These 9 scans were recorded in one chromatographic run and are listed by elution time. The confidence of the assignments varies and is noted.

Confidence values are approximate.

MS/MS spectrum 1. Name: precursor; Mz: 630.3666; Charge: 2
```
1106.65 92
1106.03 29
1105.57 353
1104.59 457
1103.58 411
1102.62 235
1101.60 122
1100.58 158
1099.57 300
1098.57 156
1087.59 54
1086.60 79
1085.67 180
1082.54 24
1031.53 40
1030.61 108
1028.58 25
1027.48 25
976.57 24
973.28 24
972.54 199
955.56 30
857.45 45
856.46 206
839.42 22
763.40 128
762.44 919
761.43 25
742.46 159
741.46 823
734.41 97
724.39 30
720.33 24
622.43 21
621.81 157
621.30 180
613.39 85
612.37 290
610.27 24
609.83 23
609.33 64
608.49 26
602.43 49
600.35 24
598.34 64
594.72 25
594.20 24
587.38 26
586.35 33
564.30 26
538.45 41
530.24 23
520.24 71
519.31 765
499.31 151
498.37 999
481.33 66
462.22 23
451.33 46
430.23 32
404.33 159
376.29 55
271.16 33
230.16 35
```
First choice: (+304.21)-VDNEPIIR
Confidence: high
Ion assignments:
```
1106.65 92 [none]
1106.03 29 [none]
1105.57 353 [none]
1104.59 457 [none]
1103.58 411 [none]
1102.62 235 [none]
1101.60 122 [none]
1100.58 158 [none]
1099.57 300 [none]
1098.57 156 [none]
1087.59 54 [none]
1086.60 79 [b7 isotope]
1085.67 180 [b7]
1082.54 24 [none]
1031.53 40 [none]
1030.61 108 [none]
1028.58 25 [none]
1027.48 25 [none]
976.57 24 [none]
973.28 24 [none]
972.54 199 [b6]
955.56 30 [b6-NH3]
857.45 45 [y7 isotope]
856.46 206 [y7]
839.42 22 [y7-NH3]
763.40 128 [b4 isotope]
762.44 919 [b4]
761.43 25 [none]
742.46 159 [y6 isotope]
741.46 823 [y6]
734.41 97 [a4]
724.39 30 [y6-NH3]
720.33 24 [none]
622.43 21 [none]
621.81 157 [none]
621.30 180 [prec-H2O++]
613.39 85 [none]
612.37 290 [none]
610.27 24 [none]
609.83 23 [none]
609.33 64 [y5-H2O]
608.49 26 [none]
602.43 49 [none]
600.35 24 [none]
598.34 64 [none]
594.72 25 [none]
594.20 24 [none]
587.38 26 [none]
586.35 33 [none]
564.30 26 [none]
538.45 41 [none]
530.24 23 [none]
520.24 71 [b2 isotope]
519.31 765 [b2]
499.31 151 [y4 isotope]
498.37 999 [y4]
481.33 66 [y4-NH3]
462.22 23 [none]
451.33 46 [none]
430.23 32 [none]
404.33 159 [b1]
376.29 55 [a1]
271.16 33 [y2-NH3]
230.16 35 [none]
```

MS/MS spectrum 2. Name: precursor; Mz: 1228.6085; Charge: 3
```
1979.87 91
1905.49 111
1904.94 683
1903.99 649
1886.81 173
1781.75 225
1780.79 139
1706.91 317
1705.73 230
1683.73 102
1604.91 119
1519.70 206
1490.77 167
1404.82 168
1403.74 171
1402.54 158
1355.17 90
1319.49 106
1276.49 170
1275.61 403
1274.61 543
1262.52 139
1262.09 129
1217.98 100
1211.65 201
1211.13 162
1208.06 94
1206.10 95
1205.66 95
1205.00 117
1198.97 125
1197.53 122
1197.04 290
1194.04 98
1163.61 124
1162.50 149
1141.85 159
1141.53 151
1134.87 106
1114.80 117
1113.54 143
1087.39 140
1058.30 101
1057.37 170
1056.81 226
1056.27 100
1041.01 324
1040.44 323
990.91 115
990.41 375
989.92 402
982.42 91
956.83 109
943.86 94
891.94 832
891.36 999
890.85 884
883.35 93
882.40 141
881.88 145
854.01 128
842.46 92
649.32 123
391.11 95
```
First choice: (+304.21)-APVSSTESVIQSNTPTPPPSQPLNETAEEESR
Confidence: fairly high
Species: Homo sapiens
Ion assignments:
```
1979.87 91 [none]
1905.49 111 [none]
1904.94 683 [b16 isotope]
1903.99 649 [b16]
1886.81 173 [none]
1781.75 225 [none]
1780.79 139 [y16]
1706.91 317 [none]
1705.73 230 [b14]
1683.73 102 [y15]
1604.91 119 [b13]
1519.70 206 [none]
1490.77 167 [b12]
1404.82 168 [b11 isotope]
1403.74 171 [b11]
1402.54 158 [y12]
1355.17 90 [none]
1319.49 106 [none]
1276.49 170 [none]
1275.61 403 [none]
1274.61 543 [y11]
1262.52 139 [none]
1262.09 129 [y23++]
1217.98 100 [none]
1211.65 201 [none]
1211.13 162 [none]
1208.06 94 [none]
1206.10 95 [none]
1205.66 95 [none]
1205.00 117 [y22++]
1198.97 125 [none]
1197.53 122 [none]
1197.04 290 [none]
1194.04 98 [none]
1163.61 124 [b9 isotope]
1162.50 149 [b9]
1141.85 159 [b20++]
1141.53 151 [none]
1134.87 106 [none]
1114.80 117 [none]
1113.54 143 [none]
1087.39 140 [none]
1058.30 101 [none]
1057.37 170 [none]
1056.81 226 [none]
1056.27 100 [none]
1041.01 324 [none]
1040.44 323 [y19++]
990.91 115 [none]
990.41 375 [none]
989.92 402 [y18++]
982.42 91 [none]
956.83 109 [none]
943.86 94 [none]
891.94 832 [none]
891.36 999 [y16++]
890.85 884 [none]
883.35 93 [none]
882.40 141 [none]
881.88 145 [y16-H2O++]
854.01 128 [none]
842.46 92 [y15++]
649.32 123 [y5]
391.11 95 [y3]
```

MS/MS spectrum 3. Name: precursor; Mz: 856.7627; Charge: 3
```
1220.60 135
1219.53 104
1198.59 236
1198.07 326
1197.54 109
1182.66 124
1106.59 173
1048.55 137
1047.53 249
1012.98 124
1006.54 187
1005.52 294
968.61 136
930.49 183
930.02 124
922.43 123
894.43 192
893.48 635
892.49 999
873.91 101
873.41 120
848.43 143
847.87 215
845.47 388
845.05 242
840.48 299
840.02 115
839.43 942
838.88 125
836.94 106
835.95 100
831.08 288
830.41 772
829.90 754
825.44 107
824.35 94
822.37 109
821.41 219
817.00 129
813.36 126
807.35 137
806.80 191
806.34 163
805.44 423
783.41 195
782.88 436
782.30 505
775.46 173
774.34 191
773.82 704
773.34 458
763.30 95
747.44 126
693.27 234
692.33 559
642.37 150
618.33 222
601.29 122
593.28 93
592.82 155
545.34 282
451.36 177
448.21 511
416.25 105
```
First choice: (+304.21)-DVVENGETADQTLSLM(+15.99)EQLR
Confidence: high
Species: Homo sapiens
Ion assignments:
```
1220.60 135 [none]
1219.53 104 [b9]
1198.59 236 [none]
1198.07 326 [b19++]
1197.54 109 [none]
1182.66 124 [none]
1106.59 173 [y9]
1048.55 137 [b7 isotope]
1047.53 249 [b7]
1012.98 124 [b16++]
1006.54 187 [y8 isotope]
1005.52 294 [y8]
968.61 136 [none]
930.49 183 [none]
930.02 124 [b15-H2O++]
922.43 123 [none]
894.43 192 [none]
893.48 635 [y7 isotope]
892.49 999 [y7]
873.91 101 [none]
873.41 120 [b14-H2O++]
848.43 143 [none]
847.87 215 [none]
845.47 388 [none]
845.05 242 [none]
840.48 299 [none]
840.02 115 [none]
839.43 942 [none]
838.88 125 [b13++]
836.94 106 [none]
835.95 100 [none]
831.08 288 [none]
830.41 772 [none]
829.90 754 [b13-H2O++]
825.44 107 [none]
824.35 94 [none]
822.37 109 [none]
821.41 219 [none]
817.00 129 [none]
813.36 126 [none]
807.35 137 [none]
806.80 191 [none]
806.34 163 [y6 isotope]
805.44 423 [y6]
783.41 195 [none]
782.88 436 [none]
782.30 505 [b12++]
775.46 173 [none]
774.34 191 [none]
773.82 704 [none]
773.34 458 [b12-H2O++]
763.30 95 [none]
747.44 126 [b4]
693.27 234 [y5 isotope]
692.33 559 [y5]
642.37 150 [none]
618.33 222 [b3]
601.29 122 [none]
593.28 93 [none]
592.82 155 [none]
545.34 282 [y4]
451.36 177 [none]
448.21 511 [none]
416.25 105 [y3]
```

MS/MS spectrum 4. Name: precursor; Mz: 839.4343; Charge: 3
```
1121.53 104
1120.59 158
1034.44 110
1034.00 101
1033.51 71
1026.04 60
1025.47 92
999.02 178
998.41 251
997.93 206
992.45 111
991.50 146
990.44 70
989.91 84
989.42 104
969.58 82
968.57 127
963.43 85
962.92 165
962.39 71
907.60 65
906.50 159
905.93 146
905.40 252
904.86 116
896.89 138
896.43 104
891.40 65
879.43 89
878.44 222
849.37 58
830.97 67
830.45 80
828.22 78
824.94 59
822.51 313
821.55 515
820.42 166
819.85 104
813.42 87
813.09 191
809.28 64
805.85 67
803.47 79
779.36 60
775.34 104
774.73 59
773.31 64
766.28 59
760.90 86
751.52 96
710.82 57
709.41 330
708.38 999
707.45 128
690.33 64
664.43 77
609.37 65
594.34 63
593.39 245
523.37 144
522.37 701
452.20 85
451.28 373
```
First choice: no reliable match

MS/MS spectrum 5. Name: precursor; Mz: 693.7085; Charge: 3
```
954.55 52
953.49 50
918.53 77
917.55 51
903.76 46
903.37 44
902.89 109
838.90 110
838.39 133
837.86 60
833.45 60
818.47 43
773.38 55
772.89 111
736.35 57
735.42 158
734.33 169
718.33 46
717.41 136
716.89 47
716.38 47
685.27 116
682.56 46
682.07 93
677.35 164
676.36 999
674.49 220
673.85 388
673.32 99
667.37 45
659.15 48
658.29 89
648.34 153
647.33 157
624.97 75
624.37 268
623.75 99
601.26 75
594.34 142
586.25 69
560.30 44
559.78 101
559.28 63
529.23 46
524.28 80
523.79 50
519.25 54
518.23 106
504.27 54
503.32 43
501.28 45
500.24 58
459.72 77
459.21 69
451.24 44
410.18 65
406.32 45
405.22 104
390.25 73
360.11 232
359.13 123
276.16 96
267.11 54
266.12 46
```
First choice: (+304.21)-ASIELVEAEVSELETR
Confidence: fairly high
Species: Homo sapiens
Ion assignments:
```
954.55 52 [none]
953.49 50 [none]
918.53 77 [none]
917.55 51 [b6]
903.76 46 [none]
903.37 44 [none]
902.89 109 [b14++]
838.90 110 [none]
838.39 133 [b13++]
837.86 60 [none]
833.45 60 [y7]
818.47 43 [b5]
773.38 55 [none]
772.89 111 [none]
736.35 57 [none]
735.42 158 [none]
734.33 169 [y6]
718.33 46 [none]
717.41 136 [none]
716.89 47 [b11++]
716.38 47 [y6-H2O]
685.27 116 [none]
682.56 46 [none]
682.07 93 [none]
677.35 164 [none]
676.36 999 [none]
674.49 220 [none]
673.85 388 [b10++]
673.32 99 [none]
667.37 45 [none]
659.15 48 [none]
658.29 89 [none]
648.34 153 [none]
647.33 157 [y5]
624.97 75 [none]
624.37 268 [none]
623.75 99 [b9++]
601.26 75 [none]
594.34 142 [none]
586.25 69 [none]
560.30 44 [none]
559.78 101 [b8++]
559.28 63 [none]
529.23 46 [none]
524.28 80 [none]
523.79 50 [none]
519.25 54 [none]
518.23 106 [y4]
504.27 54 [none]
503.32 43 [none]
501.28 45 [none]
500.24 58 [y4-H2O]
459.72 77 [none]
459.21 69 [none]
451.24 44 [none]
410.18 65 [none]
406.32 45 [none]
405.22 104 [y3]
390.25 73 [none]
360.11 232 [none]
359.13 123 [none]
276.16 96 [y2]
267.11 54 [none]
266.12 46 [none]
```

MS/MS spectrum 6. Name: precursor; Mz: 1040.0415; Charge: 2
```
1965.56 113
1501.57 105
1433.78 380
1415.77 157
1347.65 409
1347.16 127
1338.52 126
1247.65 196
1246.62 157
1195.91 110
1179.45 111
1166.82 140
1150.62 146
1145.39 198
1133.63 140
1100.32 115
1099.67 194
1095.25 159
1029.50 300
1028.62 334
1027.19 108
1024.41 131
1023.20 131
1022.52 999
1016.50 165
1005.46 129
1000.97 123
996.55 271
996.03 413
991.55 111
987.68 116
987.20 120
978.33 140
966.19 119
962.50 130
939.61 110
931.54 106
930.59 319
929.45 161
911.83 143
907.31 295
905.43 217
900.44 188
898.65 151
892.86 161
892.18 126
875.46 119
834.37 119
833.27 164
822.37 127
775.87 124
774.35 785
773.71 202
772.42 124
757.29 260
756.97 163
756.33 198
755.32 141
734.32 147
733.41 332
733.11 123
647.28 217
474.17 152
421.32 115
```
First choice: no confident match

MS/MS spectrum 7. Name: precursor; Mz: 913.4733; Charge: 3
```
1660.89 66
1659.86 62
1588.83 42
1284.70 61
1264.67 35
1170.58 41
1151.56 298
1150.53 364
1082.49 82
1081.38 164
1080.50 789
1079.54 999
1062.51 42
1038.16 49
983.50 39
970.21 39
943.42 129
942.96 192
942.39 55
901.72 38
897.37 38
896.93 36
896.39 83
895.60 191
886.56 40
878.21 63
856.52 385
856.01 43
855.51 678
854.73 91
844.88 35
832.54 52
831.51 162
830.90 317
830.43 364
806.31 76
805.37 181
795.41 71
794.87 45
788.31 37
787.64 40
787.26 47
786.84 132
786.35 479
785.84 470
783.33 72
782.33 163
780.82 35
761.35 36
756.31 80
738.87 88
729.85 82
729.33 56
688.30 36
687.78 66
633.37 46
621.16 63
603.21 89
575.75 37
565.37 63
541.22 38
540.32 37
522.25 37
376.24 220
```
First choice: (+304.21)-APPWVPAM(+15.99)GFTLAPSLGC(+57.02)FVGSR
Confidence: fairly high
Species: Homo sapiens
Ion assignments:
```
1660.89 66 [b13 isotope]
1659.86 62 [b13]
1588.83 42 [b12]
1284.70 61 [none]
1264.67 35 [none]
1170.58 41 [b8]
1151.56 298 [y11 isotope]
1150.53 364 [y11]
1082.49 82 [none]
1081.38 164 [none]
1080.50 789 [y10 isotope]
1079.54 999 [y10]
1062.51 42 [y10-NH3]
1038.16 49 [none]
983.50 39 [none]
970.21 39 [b16-H2O++]
943.42 129 [none]
942.96 192 [y18++]
942.39 55 [none]
901.72 38 [none]
897.37 38 [none]
896.93 36 [none]
896.39 83 [none]
895.60 191 [y8]
886.56 40 [none]
878.21 63 [none]
856.52 385 [none]
856.01 43 [none]
855.51 678 [b5]
854.73 91 [none]
844.88 35 [none]
832.54 52 [none]
831.51 162 [none]
830.90 317 [none]
830.43 364 [b13++]
806.31 76 [none]
805.37 181 [none]
795.41 71 [none]
794.87 45 [b12++]
788.31 37 [none]
787.64 40 [none]
787.26 47 [none]
786.84 132 [none]
786.35 479 [none]
785.84 470 [b12-H2O++]
783.33 72 [y7 isotope]
782.33 163 [y7]
780.82 35 [none]
761.35 36 [none]
756.31 80 [none]
738.87 88 [b11++]
729.85 82 [b11-H2O++ or b11-NH3++]
729.33 56 [none]
688.30 36 [none]
687.78 66 [none]
633.37 46 [none]
621.16 63 [none]
603.21 89 [none]
575.75 37 [y11++]
565.37 63 [y5]
541.22 38 [none]
540.32 37 [y10++]
522.25 37 [none]
376.24 220 [b1]
```

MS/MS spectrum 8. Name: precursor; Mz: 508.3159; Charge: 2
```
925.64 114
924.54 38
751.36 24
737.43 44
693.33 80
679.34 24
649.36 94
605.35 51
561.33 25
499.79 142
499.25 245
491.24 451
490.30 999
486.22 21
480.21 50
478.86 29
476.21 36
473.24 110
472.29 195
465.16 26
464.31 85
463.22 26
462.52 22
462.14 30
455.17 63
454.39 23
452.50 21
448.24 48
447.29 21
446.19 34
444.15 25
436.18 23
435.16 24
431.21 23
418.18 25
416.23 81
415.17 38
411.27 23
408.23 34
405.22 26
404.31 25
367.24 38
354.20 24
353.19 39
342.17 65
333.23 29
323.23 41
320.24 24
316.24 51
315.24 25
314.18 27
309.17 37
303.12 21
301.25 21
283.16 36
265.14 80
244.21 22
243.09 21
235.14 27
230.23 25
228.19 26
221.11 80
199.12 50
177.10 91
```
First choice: no reliable match

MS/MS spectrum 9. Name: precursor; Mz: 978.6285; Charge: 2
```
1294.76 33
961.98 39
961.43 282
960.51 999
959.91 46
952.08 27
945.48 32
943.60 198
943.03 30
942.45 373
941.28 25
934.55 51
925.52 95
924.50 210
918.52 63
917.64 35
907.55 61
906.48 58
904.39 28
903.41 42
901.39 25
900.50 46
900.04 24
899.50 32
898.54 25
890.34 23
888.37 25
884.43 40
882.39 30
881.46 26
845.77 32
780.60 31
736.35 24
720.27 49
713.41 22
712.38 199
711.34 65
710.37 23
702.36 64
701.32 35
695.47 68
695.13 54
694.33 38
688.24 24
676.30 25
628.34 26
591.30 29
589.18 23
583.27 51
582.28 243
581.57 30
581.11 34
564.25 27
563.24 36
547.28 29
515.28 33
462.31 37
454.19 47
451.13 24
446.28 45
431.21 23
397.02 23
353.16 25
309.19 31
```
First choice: unknown

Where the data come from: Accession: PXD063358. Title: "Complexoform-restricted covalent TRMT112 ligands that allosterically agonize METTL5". The material is from Homo sapiens. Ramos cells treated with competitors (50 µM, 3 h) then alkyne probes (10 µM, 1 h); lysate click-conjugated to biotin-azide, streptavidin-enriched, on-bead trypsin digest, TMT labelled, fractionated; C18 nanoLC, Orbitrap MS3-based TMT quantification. Sample conditions: strain: Ramos; material: cells; extract: streptavidin enrichment of probe-labelled proteins (protein-directed ABPP); method: TMT multiplex, MS3, Orbitrap; multiplexed conditions: DMSO or competitors FWG-1A, FWG-1B, FWG-2A, FWG-2B (50 µM, 3 h) followed by alkyne probes FWG-3A, FWG-3B, FWG-4A, FWG-4B (10 µM, 1 h); fraction: 04. The proteins underwent trypsin digestion. Fragmentation method: CID. Fragment tolerance: 0.5 m/z.